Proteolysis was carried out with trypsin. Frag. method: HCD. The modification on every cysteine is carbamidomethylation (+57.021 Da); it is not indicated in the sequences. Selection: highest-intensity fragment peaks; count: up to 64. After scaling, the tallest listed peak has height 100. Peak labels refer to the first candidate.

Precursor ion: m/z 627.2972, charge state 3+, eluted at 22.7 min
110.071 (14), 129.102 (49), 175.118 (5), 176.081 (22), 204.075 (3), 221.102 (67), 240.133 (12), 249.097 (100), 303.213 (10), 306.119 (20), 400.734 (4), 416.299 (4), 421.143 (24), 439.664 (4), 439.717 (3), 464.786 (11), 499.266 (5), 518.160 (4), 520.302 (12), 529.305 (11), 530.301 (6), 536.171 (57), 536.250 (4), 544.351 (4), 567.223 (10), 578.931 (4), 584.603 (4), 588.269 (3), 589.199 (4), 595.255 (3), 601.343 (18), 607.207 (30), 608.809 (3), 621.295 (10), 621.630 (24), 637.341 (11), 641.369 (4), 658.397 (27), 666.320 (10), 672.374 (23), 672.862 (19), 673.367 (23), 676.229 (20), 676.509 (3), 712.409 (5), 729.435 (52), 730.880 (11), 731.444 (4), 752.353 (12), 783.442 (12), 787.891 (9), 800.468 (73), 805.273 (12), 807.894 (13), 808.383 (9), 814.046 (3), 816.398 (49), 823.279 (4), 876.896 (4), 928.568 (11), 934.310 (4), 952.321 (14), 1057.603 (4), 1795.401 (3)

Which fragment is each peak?
y(2) +RK at 303.213; y(3) +I at 416.299; y(4) +Q at 544.351; y(5) +N at 658.397; y(6) +A at 729.435; y(7) +A at 800.468; y(7)(2+) at 400.734; y(8) +K at 928.568; y(8)(2+) at 464.786; y(9) +E at 1057.603; y(9)(2+) at 529.305; y(11)(2+) +SE at 637.341; y(12)(2+) +A at 672.862; y(14)(2+) +DD at 787.891; y(15)(2+) +G at 816.398; b(2) +(-17.03)-QH at 249.097; b(3) +G at 306.119; b(4) +D at 421.143; b(5) +D at 536.171; b(6) +A at 607.207; b(8) +SE at 823.279; b(9) +E at 952.321; y(1)-18 at 129.102; y(5)-17 at 641.369; y(6)-17 at 712.409; y(7)-17 at 783.442; y(9)-18(2+) at 520.302; y(15)-17(2+) at 807.894; b(5)-18 at 518.160; b(6)-18 at 589.199; b(7)-18 at 676.229; b(8)-18 at 805.273; b(9)-18 at 934.310; b(11)-18(2+) at 567.223; a(2) at 221.102; precursor-18(3+) at 621.295; precursor-17(3+) at 621.630; imm. H at 110.071; y(12)(2+) M+1 at 673.367

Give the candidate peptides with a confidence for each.
1) (-17.03)-QHGDDASEEKAANQIRK (0.99)

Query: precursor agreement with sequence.
A theoretical m/z of 627.3013 puts the error at -6.5 ppm.

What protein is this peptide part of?
Inositol hexakisphosphate kinase 2 (IP6K2, Q9UHH9), residues 227 to 243.